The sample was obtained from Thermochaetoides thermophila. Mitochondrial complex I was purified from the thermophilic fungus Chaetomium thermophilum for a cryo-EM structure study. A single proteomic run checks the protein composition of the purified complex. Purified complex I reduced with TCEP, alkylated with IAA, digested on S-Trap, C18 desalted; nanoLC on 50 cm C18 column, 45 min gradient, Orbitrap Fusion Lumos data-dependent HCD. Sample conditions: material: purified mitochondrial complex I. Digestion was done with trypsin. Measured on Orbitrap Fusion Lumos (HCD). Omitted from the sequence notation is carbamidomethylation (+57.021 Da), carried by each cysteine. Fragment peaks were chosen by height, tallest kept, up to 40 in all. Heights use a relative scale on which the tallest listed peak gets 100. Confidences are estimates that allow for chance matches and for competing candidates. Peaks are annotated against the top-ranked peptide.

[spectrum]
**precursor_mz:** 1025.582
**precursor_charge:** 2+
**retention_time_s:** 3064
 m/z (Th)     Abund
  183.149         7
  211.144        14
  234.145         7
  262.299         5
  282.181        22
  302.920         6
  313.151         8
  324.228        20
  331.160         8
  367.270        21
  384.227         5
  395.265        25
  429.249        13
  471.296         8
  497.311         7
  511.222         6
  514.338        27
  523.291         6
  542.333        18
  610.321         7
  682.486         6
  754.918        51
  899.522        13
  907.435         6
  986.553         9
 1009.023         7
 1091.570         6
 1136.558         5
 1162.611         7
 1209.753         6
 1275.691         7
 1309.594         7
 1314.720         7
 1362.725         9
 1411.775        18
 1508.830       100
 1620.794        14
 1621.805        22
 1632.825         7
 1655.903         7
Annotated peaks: int. PL-CO (183.149); int. PL (211.144); y(2) (234.145); b(3) (282.181); int. PSQ (313.151); int. PLL (324.228); a(4) (367.270); b(4) (395.265); int. PLLF (471.296); a(5) (514.338); int. PPSQL (523.291); b(5) (542.333); int. PPSQLS (610.321); y(15)^2 (754.918); y(9) (899.522); y(10) (986.553); y(13) (1314.720); y(14) (1411.775); y(15) (1508.830); y(16) (1655.903)
Shortlist: {"APLLFPPSQLSPAEALALSK": 0.90}
Modifications: none
Elemental formula: C96H156N22O27
Calculated mass: 2049.1510 Da
Intensity explained: 71%
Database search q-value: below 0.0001
Source protein: ER membrane protein complex subunit 2 (CTHT_0066700, G0SGK9)
Location: 2-21
Organism: Chaetomium thermophilum
Residues whose order the peaks leave open: A1-L3, S8-L10, P12-L18, S19-K20